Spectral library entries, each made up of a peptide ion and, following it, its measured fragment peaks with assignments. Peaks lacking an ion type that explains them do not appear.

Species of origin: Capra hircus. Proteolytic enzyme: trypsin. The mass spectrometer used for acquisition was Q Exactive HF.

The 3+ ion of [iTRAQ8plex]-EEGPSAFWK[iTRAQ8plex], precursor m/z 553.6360
mz:102.055, y:163, ion:imm(E)
mz:157.098, y:94, ion:int(PS-CO)
mz:159.091, y:985, ion:imm(W)
mz:167.082, y:189, ion:int(PS-H2O)
mz:185.092, y:57, ion:int(PS)
mz:305.208, y:276, ion:tag ion
mz:310.690, y:170, ion:y2-NH3^2+
mz:406.258, y:58, ion:a1
mz:434.250, y:557, ion:b1
mz:451.314, y:999, ion:y1
mz:535.303, y:93, ion:a2
mz:545.281, y:72, ion:b2-H2O
mz:563.293, y:404, ion:b2
mz:602.303, y:161, ion:b3-H2O
mz:620.314, y:522, ion:b3
mz:637.391, y:365, ion:y2
mz:776.398, y:120, ion:a5
mz:784.463, y:63, ion:y3
mz:786.389, y:370, ion:b5-H2O
mz:804.404, y:234, ion:b5
mz:847.442, y:153, ion:a6
mz:857.436, y:123, ion:b6-H2O
mz:875.441, y:229, ion:b6
mz:1022.496, y:59, ion:b7
ID confidence: 99%